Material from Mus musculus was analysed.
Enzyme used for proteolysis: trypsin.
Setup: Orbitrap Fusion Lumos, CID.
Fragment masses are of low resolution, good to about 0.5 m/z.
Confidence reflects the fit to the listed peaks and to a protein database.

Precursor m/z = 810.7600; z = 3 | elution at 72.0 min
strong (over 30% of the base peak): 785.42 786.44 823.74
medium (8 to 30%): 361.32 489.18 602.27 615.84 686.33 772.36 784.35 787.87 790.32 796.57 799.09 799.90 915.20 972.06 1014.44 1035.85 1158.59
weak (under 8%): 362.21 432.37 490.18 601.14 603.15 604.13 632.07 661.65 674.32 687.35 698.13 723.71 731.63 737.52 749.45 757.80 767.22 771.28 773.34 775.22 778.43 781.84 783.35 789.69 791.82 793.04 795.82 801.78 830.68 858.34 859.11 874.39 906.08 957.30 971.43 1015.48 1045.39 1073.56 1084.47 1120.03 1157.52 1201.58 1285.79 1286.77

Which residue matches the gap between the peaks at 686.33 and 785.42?
The gap is 99.09, which matches valine (V), residue mass 99.07.

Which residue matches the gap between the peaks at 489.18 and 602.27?
Difference 113.09, in line with leucine or isoleucine (L/I) (residue mass 113.08).

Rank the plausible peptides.
(tmt)-EVEVVPSNM(ox)WGGQGLLGASVR
Match confidence: firm

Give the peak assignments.
- y3, 361.32
- y5, 489.18
- y5 M+1, 490.18
- y6, 602.27
- y6 M+1, 603.15
- b9(2+), 615.84
- y13(2+), 674.32
- b4, 686.33
- b4 M+1, 687.35
- y8, 772.36
- y8 M+1, 773.34
- b5, 785.42
- b5 M+1, 786.44
- y16(2+), 823.74
- b14(2+), 858.34
- b15(2+), 915.20
- b16(2+), 971.43
- y11, 1014.44
- y11 M+1, 1015.48